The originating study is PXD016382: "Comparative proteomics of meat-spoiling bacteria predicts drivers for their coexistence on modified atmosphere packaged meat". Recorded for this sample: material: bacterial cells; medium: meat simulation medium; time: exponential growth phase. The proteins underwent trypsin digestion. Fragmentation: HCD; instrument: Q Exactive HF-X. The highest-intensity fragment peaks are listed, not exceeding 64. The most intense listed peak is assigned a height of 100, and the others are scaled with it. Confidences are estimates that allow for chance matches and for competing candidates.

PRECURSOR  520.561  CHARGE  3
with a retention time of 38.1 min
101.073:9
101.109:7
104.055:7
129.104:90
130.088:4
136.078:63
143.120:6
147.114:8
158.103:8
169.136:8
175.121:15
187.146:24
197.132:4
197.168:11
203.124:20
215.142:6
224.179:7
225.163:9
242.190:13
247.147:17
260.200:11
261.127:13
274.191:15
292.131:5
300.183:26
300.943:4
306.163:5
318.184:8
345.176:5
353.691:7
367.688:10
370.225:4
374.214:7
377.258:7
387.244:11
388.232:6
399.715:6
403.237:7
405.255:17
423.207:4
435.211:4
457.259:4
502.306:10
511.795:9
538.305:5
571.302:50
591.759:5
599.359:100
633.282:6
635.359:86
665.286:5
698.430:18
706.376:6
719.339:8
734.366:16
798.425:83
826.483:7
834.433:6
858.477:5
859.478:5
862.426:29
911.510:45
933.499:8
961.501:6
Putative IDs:
1) MVM[Oxidation]GDYQFHEMR [70%]
2) M[Oxidation]VMGDYQFHEMR [20%]
Same sequence; the site is what is uncertain.
Taxon: Carnobacterium maltaromaticum
Matched peaks (top candidate): 175.121 -> y1, 306.163 -> y2, 719.339 -> y5, 591.759 -> y9²⁺, 203.124 -> a2, 104.055 -> imm M, 136.078 -> imm Y